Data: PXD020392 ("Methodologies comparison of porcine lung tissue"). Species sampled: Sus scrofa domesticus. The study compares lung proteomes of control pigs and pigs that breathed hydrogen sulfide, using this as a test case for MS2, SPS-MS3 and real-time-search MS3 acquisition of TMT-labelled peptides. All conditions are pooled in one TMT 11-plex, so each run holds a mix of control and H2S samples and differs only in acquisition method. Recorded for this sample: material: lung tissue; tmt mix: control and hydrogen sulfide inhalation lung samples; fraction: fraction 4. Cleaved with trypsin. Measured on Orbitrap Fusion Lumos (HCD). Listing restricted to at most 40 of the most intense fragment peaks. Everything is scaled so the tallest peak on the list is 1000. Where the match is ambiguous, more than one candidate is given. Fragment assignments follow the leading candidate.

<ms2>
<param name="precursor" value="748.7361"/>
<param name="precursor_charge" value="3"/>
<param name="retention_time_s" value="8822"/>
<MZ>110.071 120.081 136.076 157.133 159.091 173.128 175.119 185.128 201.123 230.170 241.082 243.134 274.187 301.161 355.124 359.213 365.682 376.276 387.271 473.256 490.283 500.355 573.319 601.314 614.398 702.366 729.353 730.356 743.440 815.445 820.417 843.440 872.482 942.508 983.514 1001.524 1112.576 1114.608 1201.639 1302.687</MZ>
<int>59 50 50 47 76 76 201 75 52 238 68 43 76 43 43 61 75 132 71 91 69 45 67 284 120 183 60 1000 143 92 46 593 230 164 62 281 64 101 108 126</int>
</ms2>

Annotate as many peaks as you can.
y1 at 175.119, y2 at 274.187, y3 at 387.271, y4 at 500.355, y5 at 614.398, y6 at 743.440, y7 at 872.482, y8 at 1001.524, y9 at 1114.608, y10 at 1201.639, y11 at 1302.687, b1 at 359.213, b2 at 473.256, b3 at 601.314, b4 at 730.356, b5 at 843.440, b6 at 942.508, y8-H2O at 983.514, b8-H2O at 1112.576, a3 at 573.319, a4 at 702.366, a5 at 815.445, int. VT-CO at 173.128, int. VT at 201.123, int. EL at 243.134, whole tag at 230.170

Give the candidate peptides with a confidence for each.
(tmt)-ENQELVTSLEEENLLVR, confident, 99%